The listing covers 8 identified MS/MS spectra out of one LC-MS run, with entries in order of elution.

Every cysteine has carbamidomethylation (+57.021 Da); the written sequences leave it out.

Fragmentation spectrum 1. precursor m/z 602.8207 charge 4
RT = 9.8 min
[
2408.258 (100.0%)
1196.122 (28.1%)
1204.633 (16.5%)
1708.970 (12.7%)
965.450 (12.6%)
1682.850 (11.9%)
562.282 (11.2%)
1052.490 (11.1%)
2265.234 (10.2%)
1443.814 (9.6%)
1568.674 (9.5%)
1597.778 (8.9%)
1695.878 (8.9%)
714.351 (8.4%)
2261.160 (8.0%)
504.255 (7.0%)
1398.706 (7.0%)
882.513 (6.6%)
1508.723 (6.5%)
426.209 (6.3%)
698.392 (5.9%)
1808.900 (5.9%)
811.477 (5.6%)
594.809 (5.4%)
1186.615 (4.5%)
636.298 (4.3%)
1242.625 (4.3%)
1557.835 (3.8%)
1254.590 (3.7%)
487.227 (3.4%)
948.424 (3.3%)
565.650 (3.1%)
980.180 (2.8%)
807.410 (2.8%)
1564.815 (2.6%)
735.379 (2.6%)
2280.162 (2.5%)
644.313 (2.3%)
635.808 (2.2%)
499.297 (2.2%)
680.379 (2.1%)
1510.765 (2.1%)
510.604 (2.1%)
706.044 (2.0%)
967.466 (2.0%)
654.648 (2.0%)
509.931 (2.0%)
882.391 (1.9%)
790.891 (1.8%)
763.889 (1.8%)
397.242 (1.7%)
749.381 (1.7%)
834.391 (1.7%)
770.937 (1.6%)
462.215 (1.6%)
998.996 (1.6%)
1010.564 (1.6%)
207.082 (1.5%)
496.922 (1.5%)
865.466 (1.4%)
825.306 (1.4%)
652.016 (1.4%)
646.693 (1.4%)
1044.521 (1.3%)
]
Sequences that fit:
  RSENINHNSAFKQAIQASHKK, high
Precursor error: +2.8 ppm
Residues the ladder does not order: R1-N4, I5-N6, A10-F11, Q16-A17, H19-K21
Fragment matches:
[
2408.258 (100.0%) precursor
1196.122 (28.1%) n/a
1204.633 (16.5%) precursor++
1708.970 (12.7%) n/a
965.450 (12.6%) b8
1682.850 (11.9%) n/a
562.282 (11.2%) n/a
1052.490 (11.1%) b9
2265.234 (10.2%) n/a
1443.814 (9.6%) y13
1568.674 (9.5%) n/a
1597.778 (8.9%) b14
1695.878 (8.9%) n/a
714.351 (8.4%) b6
2261.160 (8.0%) n/a
504.255 (7.0%) n/a
1398.706 (7.0%) b12
882.513 (6.6%) y8
1508.723 (6.5%) b13-H2O
426.209 (6.3%) b7++
698.392 (5.9%) y6
1808.900 (5.9%) n/a
811.477 (5.6%) y7
594.809 (5.4%) n/a
1186.615 (4.5%) n/a
636.298 (4.3%) n/a
1242.625 (4.3%) n/a
1557.835 (3.8%) y14
1254.590 (3.7%) n/a
487.227 (3.4%) b4
948.424 (3.3%) b8-NH3
565.650 (3.1%) y15+++
980.180 (2.8%) n/a
807.410 (2.8%) n/a
1564.815 (2.6%) n/a
735.379 (2.6%) n/a
2280.162 (2.5%) n/a
644.313 (2.3%) n/a
635.808 (2.2%) b11++
499.297 (2.2%) y4
680.379 (2.1%) y6-H2O
1510.765 (2.1%) n/a
510.604 (2.1%) n/a
706.044 (2.0%) n/a
967.466 (2.0%) n/a
654.648 (2.0%) n/a
509.931 (2.0%) n/a
882.391 (1.9%) n/a
790.891 (1.8%) b14-NH3++
763.889 (1.8%) b13++
397.242 (1.7%) y7-H2O++
749.381 (1.7%) n/a
834.391 (1.7%) b7-NH3
770.937 (1.6%) n/a
462.215 (1.6%) n/a
998.996 (1.6%) b18++
1010.564 (1.6%) y9
207.082 (1.5%) n/a
496.922 (1.5%) n/a
865.466 (1.4%) n/a
825.306 (1.4%) n/a
652.016 (1.4%) n/a
646.693 (1.4%) n/a
1044.521 (1.3%) n/a
]

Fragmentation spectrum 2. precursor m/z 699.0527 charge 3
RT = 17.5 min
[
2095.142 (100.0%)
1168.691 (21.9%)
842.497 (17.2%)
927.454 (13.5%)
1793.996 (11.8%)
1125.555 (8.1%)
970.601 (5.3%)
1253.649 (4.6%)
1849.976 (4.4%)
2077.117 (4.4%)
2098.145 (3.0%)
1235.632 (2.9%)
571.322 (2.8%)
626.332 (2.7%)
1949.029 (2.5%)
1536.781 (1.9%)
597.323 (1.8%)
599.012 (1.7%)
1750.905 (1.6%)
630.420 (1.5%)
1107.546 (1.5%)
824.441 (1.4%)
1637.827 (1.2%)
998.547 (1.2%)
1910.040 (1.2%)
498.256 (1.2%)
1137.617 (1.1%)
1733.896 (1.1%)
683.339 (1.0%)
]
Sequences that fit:
  VSDIRPGSDPTKPDATLVVK, high
Precursor error: +2.0 ppm
Residues the ladder does not order: S2-D3, I4-R5, P6-D9, P10-T11, P13-D14
Fragment matches:
[
2095.142 (100.0%) precursor
1168.691 (21.9%) y11
842.497 (17.2%) y8
927.454 (13.5%) b9
1793.996 (11.8%) y17
1125.555 (8.1%) b11
970.601 (5.3%) y9
1253.649 (4.6%) b12
1849.976 (4.4%) b18
2077.117 (4.4%) n/a
2098.145 (3.0%) n/a
1235.632 (2.9%) b12-H2O
571.322 (2.8%) b5
626.332 (2.7%) n/a
1949.029 (2.5%) b19
1536.781 (1.9%) b15
597.323 (1.8%) PDATLV internal
599.012 (1.7%) n/a
1750.905 (1.6%) b17
630.420 (1.5%) y6
1107.546 (1.5%) b11-H2O
824.441 (1.4%) n/a
1637.827 (1.2%) b16
998.547 (1.2%) y19++
1910.040 (1.2%) n/a
498.256 (1.2%) PDATL internal
1137.617 (1.1%) n/a
1733.896 (1.1%) b17-NH3
683.339 (1.0%) n/a
]

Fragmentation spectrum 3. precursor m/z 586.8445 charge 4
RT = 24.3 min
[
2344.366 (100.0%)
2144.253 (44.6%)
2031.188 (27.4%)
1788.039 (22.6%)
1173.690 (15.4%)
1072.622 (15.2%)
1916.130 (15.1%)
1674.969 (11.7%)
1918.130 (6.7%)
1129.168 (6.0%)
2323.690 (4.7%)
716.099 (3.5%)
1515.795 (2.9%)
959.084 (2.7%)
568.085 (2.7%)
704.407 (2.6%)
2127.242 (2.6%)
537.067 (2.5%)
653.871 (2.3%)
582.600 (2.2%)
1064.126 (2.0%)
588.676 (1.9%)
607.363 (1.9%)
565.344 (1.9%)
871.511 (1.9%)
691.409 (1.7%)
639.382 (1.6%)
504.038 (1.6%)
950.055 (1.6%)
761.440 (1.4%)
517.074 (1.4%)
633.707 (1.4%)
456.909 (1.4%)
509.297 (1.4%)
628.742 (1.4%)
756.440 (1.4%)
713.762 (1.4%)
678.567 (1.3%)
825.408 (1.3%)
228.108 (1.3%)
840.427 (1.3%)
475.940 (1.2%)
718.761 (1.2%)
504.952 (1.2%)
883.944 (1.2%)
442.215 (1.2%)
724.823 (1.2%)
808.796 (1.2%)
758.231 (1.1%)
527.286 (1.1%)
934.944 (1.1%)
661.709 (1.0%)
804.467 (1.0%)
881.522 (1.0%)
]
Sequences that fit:
  SILDKLHLTQRPTLNRPVSR, fairly high
Precursor error: -0.4 ppm
Residues the ladder does not order: H7-R20
Fragment matches:
[
2344.366 (100.0%) precursor
2144.253 (44.6%) y18
2031.188 (27.4%) y17
1788.039 (22.6%) y15
1173.690 (15.4%) n/a
1072.622 (15.2%) y18++
1916.130 (15.1%) y16
1674.969 (11.7%) y14
1918.130 (6.7%) n/a
1129.168 (6.0%) y19++
2323.690 (4.7%) n/a
716.099 (3.5%) n/a
1515.795 (2.9%) n/a
959.084 (2.7%) n/a
568.085 (2.7%) n/a
704.407 (2.6%) y12-NH3++
2127.242 (2.6%) y18-NH3
537.067 (2.5%) n/a
653.871 (2.3%) y11-NH3++
582.600 (2.2%) n/a
1064.126 (2.0%) y18-NH3++
588.676 (1.9%) n/a
607.363 (1.9%) n/a
565.344 (1.9%) n/a
871.511 (1.9%) n/a
691.409 (1.7%) n/a
639.382 (1.6%) y16+++
504.038 (1.6%) n/a
950.055 (1.6%) y16-NH3++
761.440 (1.4%) n/a
517.074 (1.4%) n/a
633.707 (1.4%) n/a
456.909 (1.4%) n/a
509.297 (1.4%) n/a
628.742 (1.4%) n/a
756.440 (1.4%) n/a
713.762 (1.4%) n/a
678.567 (1.3%) n/a
825.408 (1.3%) n/a
228.108 (1.3%) n/a
840.427 (1.3%) n/a
475.940 (1.2%) n/a
718.761 (1.2%) n/a
504.952 (1.2%) n/a
883.944 (1.2%) n/a
442.215 (1.2%) n/a
724.823 (1.2%) n/a
808.796 (1.2%) n/a
758.231 (1.1%) n/a
527.286 (1.1%) n/a
934.944 (1.1%) n/a
661.709 (1.0%) n/a
804.467 (1.0%) n/a
881.522 (1.0%) n/a
]

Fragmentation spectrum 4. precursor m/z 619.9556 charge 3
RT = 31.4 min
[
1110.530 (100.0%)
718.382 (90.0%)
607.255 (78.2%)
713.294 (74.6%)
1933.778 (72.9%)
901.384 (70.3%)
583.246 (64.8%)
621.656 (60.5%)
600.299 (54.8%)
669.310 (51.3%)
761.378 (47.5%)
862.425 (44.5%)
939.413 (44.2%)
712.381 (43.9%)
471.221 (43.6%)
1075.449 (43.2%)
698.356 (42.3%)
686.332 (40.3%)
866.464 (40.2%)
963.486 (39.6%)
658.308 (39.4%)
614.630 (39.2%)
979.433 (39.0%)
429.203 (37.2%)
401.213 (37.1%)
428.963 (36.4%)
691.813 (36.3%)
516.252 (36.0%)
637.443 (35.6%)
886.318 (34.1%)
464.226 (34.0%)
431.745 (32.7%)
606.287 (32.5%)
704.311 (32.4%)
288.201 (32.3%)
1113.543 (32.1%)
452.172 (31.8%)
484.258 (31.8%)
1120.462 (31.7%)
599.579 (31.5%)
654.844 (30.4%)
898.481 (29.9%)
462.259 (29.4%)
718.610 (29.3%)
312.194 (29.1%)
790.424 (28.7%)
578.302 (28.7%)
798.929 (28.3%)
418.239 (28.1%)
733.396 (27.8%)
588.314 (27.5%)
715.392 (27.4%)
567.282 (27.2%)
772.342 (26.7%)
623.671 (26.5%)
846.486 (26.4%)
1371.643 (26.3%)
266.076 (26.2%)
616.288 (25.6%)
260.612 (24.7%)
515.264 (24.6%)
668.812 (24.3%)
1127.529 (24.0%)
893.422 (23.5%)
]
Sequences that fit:
  QDGSVNFFTTWQHYK, fairly high
Precursor error: -1.7 ppm
Residues the ladder does not order: Q1-V5, N6-F7, W11-K15
Fragment matches:
[
1110.530 (100.0%) y8
718.382 (90.0%) n/a
607.255 (78.2%) n/a
713.294 (74.6%) n/a
1933.778 (72.9%) n/a
901.384 (70.3%) n/a
583.246 (64.8%) b6-H2O
621.656 (60.5%) n/a
600.299 (54.8%) n/a
669.310 (51.3%) n/a
761.378 (47.5%) y5
862.425 (44.5%) y6
939.413 (44.2%) n/a
712.381 (43.9%) n/a
471.221 (43.6%) n/a
1075.449 (43.2%) n/a
698.356 (42.3%) n/a
686.332 (40.3%) y10++
866.464 (40.2%) n/a
963.486 (39.6%) y7
658.308 (39.4%) n/a
614.630 (39.2%) n/a
979.433 (39.0%) b9-NH3
429.203 (37.2%) n/a
401.213 (37.1%) n/a
428.963 (36.4%) n/a
691.813 (36.3%) n/a
516.252 (36.0%) n/a
637.443 (35.6%) n/a
886.318 (34.1%) n/a
464.226 (34.0%) n/a
431.745 (32.7%) n/a
606.287 (32.5%) n/a
704.311 (32.4%) n/a
288.201 (32.3%) n/a
1113.543 (32.1%) n/a
452.172 (31.8%) n/a
484.258 (31.8%) n/a
1120.462 (31.7%) n/a
599.579 (31.5%) n/a
654.844 (30.4%) n/a
898.481 (29.9%) n/a
462.259 (29.4%) n/a
718.610 (29.3%) n/a
312.194 (29.1%) n/a
790.424 (28.7%) n/a
578.302 (28.7%) n/a
798.929 (28.3%) n/a
418.239 (28.1%) n/a
733.396 (27.8%) n/a
588.314 (27.5%) n/a
715.392 (27.4%) n/a
567.282 (27.2%) n/a
772.342 (26.7%) n/a
623.671 (26.5%) n/a
846.486 (26.4%) n/a
1371.643 (26.3%) y10
266.076 (26.2%) n/a
616.288 (25.6%) n/a
260.612 (24.7%) n/a
515.264 (24.6%) n/a
668.812 (24.3%) n/a
1127.529 (24.0%) n/a
893.422 (23.5%) n/a
]

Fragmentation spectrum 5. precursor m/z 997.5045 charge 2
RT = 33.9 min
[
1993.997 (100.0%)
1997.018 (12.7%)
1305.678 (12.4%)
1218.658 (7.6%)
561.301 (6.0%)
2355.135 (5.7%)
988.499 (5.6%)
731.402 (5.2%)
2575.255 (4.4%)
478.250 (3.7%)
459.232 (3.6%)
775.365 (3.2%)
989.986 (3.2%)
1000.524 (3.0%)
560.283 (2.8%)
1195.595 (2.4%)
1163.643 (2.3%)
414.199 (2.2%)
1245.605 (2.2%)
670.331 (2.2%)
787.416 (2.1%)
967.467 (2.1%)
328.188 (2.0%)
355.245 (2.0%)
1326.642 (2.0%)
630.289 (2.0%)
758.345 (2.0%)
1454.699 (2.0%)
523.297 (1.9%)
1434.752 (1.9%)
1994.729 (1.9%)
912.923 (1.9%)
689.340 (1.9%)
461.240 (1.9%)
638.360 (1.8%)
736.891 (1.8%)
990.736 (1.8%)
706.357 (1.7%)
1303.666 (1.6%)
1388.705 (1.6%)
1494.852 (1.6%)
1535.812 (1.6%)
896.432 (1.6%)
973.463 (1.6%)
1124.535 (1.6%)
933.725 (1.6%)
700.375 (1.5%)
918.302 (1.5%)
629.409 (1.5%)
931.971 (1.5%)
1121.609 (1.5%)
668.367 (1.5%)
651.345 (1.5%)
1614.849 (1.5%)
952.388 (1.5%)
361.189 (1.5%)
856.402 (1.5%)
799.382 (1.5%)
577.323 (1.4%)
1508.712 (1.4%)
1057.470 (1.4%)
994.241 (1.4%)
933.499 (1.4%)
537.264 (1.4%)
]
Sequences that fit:
  LGIANAQMDFQVEVTTEK, fairly high
Precursor error: +5.9 ppm
Residues the ladder does not order: L1-A6, D9-F10, Q11-V12, T15-K18
Fragment matches:
[
1993.997 (100.0%) precursor
1997.018 (12.7%) n/a
1305.678 (12.4%) n/a
1218.658 (7.6%) n/a
561.301 (6.0%) n/a
2355.135 (5.7%) n/a
988.499 (5.6%) precursor-H2O++
731.402 (5.2%) n/a
2575.255 (4.4%) n/a
478.250 (3.7%) y4
459.232 (3.6%) n/a
775.365 (3.2%) n/a
989.986 (3.2%) n/a
1000.524 (3.0%) n/a
560.283 (2.8%) y5-NH3
1195.595 (2.4%) y10
1163.643 (2.3%) n/a
414.199 (2.2%) n/a
1245.605 (2.2%) n/a
670.331 (2.2%) n/a
787.416 (2.1%) y7-H2O
967.467 (2.1%) n/a
328.188 (2.0%) n/a
355.245 (2.0%) n/a
1326.642 (2.0%) y11
630.289 (2.0%) n/a
758.345 (2.0%) n/a
1454.699 (2.0%) y12
523.297 (1.9%) b6-NH3
1434.752 (1.9%) n/a
1994.729 (1.9%) n/a
912.923 (1.9%) n/a
689.340 (1.9%) y6-NH3
461.240 (1.9%) n/a
638.360 (1.8%) n/a
736.891 (1.8%) n/a
990.736 (1.8%) n/a
706.357 (1.7%) y6
1303.666 (1.6%) n/a
1388.705 (1.6%) n/a
1494.852 (1.6%) n/a
1535.812 (1.6%) n/a
896.432 (1.6%) b9-H2O
973.463 (1.6%) n/a
1124.535 (1.6%) n/a
933.725 (1.6%) n/a
700.375 (1.5%) n/a
918.302 (1.5%) n/a
629.409 (1.5%) n/a
931.971 (1.5%) y17-H2O++
1121.609 (1.5%) n/a
668.367 (1.5%) b7
651.345 (1.5%) b7-NH3
1614.849 (1.5%) n/a
952.388 (1.5%) n/a
361.189 (1.5%) n/a
856.402 (1.5%) n/a
799.382 (1.5%) n/a
577.323 (1.4%) y5
1508.712 (1.4%) y13-NH3
1057.470 (1.4%) n/a
994.241 (1.4%) n/a
933.499 (1.4%) y8
537.264 (1.4%) n/a
]

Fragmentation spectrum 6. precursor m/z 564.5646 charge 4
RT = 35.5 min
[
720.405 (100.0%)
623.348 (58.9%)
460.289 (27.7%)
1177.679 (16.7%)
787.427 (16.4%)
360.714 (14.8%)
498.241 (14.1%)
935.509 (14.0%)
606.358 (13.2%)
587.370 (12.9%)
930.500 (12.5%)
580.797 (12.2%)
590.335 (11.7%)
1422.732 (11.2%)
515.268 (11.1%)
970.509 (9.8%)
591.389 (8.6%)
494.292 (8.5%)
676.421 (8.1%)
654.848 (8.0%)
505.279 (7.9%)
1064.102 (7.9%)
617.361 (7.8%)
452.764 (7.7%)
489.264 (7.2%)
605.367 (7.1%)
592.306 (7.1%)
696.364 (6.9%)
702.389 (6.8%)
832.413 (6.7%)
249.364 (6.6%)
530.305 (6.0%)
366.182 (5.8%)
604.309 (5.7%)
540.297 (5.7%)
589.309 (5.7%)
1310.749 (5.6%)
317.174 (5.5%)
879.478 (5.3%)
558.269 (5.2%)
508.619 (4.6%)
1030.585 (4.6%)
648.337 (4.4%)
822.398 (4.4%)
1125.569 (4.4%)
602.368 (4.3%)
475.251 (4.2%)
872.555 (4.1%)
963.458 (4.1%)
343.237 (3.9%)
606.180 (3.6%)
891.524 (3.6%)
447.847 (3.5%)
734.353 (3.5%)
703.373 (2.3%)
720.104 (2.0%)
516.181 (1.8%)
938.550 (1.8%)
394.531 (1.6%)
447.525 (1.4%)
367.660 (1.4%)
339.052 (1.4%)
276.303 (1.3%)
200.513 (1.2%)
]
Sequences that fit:
  AKVFKDVFLEMNIPYSVVR, fairly high
Precursor error: +4.8 ppm
Residues the ladder does not order: A1-L9, S16-R19
Fragment matches:
[
720.405 (100.0%) y6
623.348 (58.9%) y5
460.289 (27.7%) y4
1177.679 (16.7%) b10
787.427 (16.4%) n/a
360.714 (14.8%) n/a
498.241 (14.1%) n/a
935.509 (14.0%) n/a
606.358 (13.2%) n/a
587.370 (12.9%) n/a
930.500 (12.5%) y8-NH3
580.797 (12.2%) n/a
590.335 (11.7%) n/a
1422.732 (11.2%) b12
515.268 (11.1%) n/a
970.509 (9.8%) y16-NH3++
591.389 (8.6%) n/a
494.292 (8.5%) n/a
676.421 (8.1%) n/a
654.848 (8.0%) b11++
505.279 (7.9%) n/a
1064.102 (7.9%) n/a
617.361 (7.8%) n/a
452.764 (7.7%) n/a
489.264 (7.2%) n/a
605.367 (7.1%) n/a
592.306 (7.1%) n/a
696.364 (6.9%) n/a
702.389 (6.8%) y6-H2O
832.413 (6.7%) y14-H2O++
249.364 (6.6%) n/a
530.305 (6.0%) n/a
366.182 (5.8%) n/a
604.309 (5.7%) y10++
540.297 (5.7%) n/a
589.309 (5.7%) n/a
1310.749 (5.6%) n/a
317.174 (5.5%) n/a
879.478 (5.3%) n/a
558.269 (5.2%) n/a
508.619 (4.6%) n/a
1030.585 (4.6%) n/a
648.337 (4.4%) n/a
822.398 (4.4%) n/a
1125.569 (4.4%) n/a
602.368 (4.3%) n/a
475.251 (4.2%) DVFL internal
872.555 (4.1%) n/a
963.458 (4.1%) n/a
343.237 (3.9%) n/a
606.180 (3.6%) n/a
891.524 (3.6%) n/a
447.847 (3.5%) n/a
734.353 (3.5%) n/a
703.373 (2.3%) y6-NH3
720.104 (2.0%) n/a
516.181 (1.8%) n/a
938.550 (1.8%) n/a
394.531 (1.6%) n/a
447.525 (1.4%) n/a
367.660 (1.4%) n/a
339.052 (1.4%) n/a
276.303 (1.3%) n/a
200.513 (1.2%) n/a
]

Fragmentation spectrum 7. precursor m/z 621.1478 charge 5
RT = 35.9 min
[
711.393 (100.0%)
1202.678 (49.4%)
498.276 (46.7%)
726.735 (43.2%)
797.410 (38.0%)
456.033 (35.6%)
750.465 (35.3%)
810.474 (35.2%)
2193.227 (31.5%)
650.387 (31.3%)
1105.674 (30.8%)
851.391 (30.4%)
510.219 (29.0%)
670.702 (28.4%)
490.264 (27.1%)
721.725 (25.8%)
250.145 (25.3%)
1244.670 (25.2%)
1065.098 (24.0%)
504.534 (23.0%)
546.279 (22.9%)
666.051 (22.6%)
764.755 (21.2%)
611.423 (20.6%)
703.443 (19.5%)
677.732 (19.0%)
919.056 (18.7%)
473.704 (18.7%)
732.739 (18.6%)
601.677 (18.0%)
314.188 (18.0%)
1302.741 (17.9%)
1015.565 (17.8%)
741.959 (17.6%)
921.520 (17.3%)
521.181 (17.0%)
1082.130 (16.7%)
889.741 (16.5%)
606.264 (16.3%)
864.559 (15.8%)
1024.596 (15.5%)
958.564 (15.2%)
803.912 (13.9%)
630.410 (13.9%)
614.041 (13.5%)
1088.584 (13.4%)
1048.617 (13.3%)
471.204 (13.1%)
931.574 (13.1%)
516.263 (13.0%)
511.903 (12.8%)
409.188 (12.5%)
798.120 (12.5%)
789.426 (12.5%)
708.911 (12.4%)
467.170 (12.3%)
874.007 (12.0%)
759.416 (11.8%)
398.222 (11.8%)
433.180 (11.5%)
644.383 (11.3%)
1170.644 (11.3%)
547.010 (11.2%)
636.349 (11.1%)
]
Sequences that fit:
  QVRPIVGPFHAVLKLEMNYVVGGVVSHR, fairly high
Precursor error: -3.0 ppm
Residues the ladder does not order: Q1-G7, P8-A11, V12-M17, G22-V24, V25-R28
Fragment matches:
[
711.393 (100.0%) y7
1202.678 (49.4%) b11
498.276 (46.7%) y4
726.735 (43.2%) n/a
797.410 (38.0%) n/a
456.033 (35.6%) n/a
750.465 (35.3%) b7
810.474 (35.2%) y8
2193.227 (31.5%) b19
650.387 (31.3%) n/a
1105.674 (30.8%) n/a
851.391 (30.4%) n/a
510.219 (29.0%) n/a
670.702 (28.4%) n/a
490.264 (27.1%) n/a
721.725 (25.8%) n/a
250.145 (25.3%) n/a
1244.670 (25.2%) b23-NH3++
1065.098 (24.0%) n/a
504.534 (23.0%) n/a
546.279 (22.9%) n/a
666.051 (22.6%) n/a
764.755 (21.2%) b20+++
611.423 (20.6%) n/a
703.443 (19.5%) n/a
677.732 (19.0%) n/a
919.056 (18.7%) n/a
473.704 (18.7%) n/a
732.739 (18.6%) n/a
601.677 (18.0%) n/a
314.188 (18.0%) n/a
1302.741 (17.9%) b24++
1015.565 (17.8%) b18++
741.959 (17.6%) n/a
921.520 (17.3%) n/a
521.181 (17.0%) n/a
1082.130 (16.7%) n/a
889.741 (16.5%) n/a
606.264 (16.3%) n/a
864.559 (15.8%) n/a
1024.596 (15.5%) n/a
958.564 (15.2%) b17++
803.912 (13.9%) n/a
630.410 (13.9%) n/a
614.041 (13.5%) n/a
1088.584 (13.4%) b19-NH3++
1048.617 (13.3%) n/a
471.204 (13.1%) n/a
931.574 (13.1%) n/a
516.263 (13.0%) n/a
511.903 (12.8%) n/a
409.188 (12.5%) n/a
798.120 (12.5%) n/a
789.426 (12.5%) n/a
708.911 (12.4%) n/a
467.170 (12.3%) n/a
874.007 (12.0%) n/a
759.416 (11.8%) n/a
398.222 (11.8%) n/a
433.180 (11.5%) n/a
644.383 (11.3%) n/a
1170.644 (11.3%) n/a
547.010 (11.2%) n/a
636.349 (11.1%) y6-H2O
]

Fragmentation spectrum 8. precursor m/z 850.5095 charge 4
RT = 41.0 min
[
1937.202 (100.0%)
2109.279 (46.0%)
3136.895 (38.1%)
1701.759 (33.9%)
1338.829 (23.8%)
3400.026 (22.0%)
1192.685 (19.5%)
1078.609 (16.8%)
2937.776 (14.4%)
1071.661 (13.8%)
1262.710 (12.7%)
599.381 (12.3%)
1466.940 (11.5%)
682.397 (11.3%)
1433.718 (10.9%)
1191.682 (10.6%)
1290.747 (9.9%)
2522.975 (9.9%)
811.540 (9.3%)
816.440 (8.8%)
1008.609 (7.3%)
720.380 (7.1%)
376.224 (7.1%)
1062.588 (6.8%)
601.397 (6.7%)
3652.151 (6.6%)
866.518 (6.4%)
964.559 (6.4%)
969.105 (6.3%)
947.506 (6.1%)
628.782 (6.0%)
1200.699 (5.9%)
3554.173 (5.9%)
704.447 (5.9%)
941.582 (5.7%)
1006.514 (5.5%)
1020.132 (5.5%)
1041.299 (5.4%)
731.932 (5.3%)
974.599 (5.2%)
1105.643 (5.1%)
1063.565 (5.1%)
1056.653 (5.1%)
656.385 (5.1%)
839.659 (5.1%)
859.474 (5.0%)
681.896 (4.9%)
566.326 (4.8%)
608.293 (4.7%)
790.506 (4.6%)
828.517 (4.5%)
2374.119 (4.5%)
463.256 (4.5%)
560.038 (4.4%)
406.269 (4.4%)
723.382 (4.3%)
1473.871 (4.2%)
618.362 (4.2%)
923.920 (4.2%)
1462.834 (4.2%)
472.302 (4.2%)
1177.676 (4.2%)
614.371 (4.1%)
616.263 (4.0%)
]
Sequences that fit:
  YVLSPYKLNLVATPLFLKPGIPYPIKVQVK, high
Precursor error: -1.7 ppm
Residues the ladder does not order: Y1-V2, P5-Y6, K7-L8, A12-T13, P14-F16, L17-K18, P19-I21, P24-I25, K26-K30
Fragment matches:
[
1937.202 (100.0%) y17
2109.279 (46.0%) y19
3136.895 (38.1%) y28
1701.759 (33.9%) n/a
1338.829 (23.8%) y12
3400.026 (22.0%) n/a
1192.685 (19.5%) n/a
1078.609 (16.8%) b9
2937.776 (14.4%) n/a
1071.661 (13.8%) y9
1262.710 (12.7%) n/a
599.381 (12.3%) n/a
1466.940 (11.5%) n/a
682.397 (11.3%) n/a
1433.718 (10.9%) n/a
1191.682 (10.6%) b10
1290.747 (9.9%) b11
2522.975 (9.9%) n/a
811.540 (9.3%) y7
816.440 (8.8%) n/a
1008.609 (7.3%) y27+++
720.380 (7.1%) n/a
376.224 (7.1%) b3
1062.588 (6.8%) n/a
601.397 (6.7%) y5
3652.151 (6.6%) n/a
866.518 (6.4%) n/a
964.559 (6.4%) b8
969.105 (6.3%) y17++
947.506 (6.1%) n/a
628.782 (6.0%) n/a
1200.699 (5.9%) n/a
3554.173 (5.9%) n/a
704.447 (5.9%) n/a
941.582 (5.7%) n/a
1006.514 (5.5%) n/a
1020.132 (5.5%) n/a
1041.299 (5.4%) n/a
731.932 (5.3%) b13++
974.599 (5.2%) y8
1105.643 (5.1%) n/a
1063.565 (5.1%) n/a
1056.653 (5.1%) n/a
656.385 (5.1%) n/a
839.659 (5.1%) n/a
859.474 (5.0%) n/a
681.896 (4.9%) n/a
566.326 (4.8%) n/a
608.293 (4.7%) n/a
790.506 (4.6%) y14++
828.517 (4.5%) n/a
2374.119 (4.5%) n/a
463.256 (4.5%) b4
560.038 (4.4%) n/a
406.269 (4.4%) y7++
723.382 (4.3%) b6
1473.871 (4.2%) n/a
618.362 (4.2%) n/a
923.920 (4.2%) n/a
1462.834 (4.2%) b13
472.302 (4.2%) n/a
1177.676 (4.2%) n/a
614.371 (4.1%) n/a
616.263 (4.0%) n/a
]

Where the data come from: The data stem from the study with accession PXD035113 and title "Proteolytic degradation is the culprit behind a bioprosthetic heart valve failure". In terms of species, the sample is from Homo sapiens. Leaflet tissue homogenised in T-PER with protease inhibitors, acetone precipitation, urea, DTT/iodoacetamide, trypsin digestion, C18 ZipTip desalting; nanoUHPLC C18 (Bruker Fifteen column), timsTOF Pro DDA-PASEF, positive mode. The protease here was trypsin.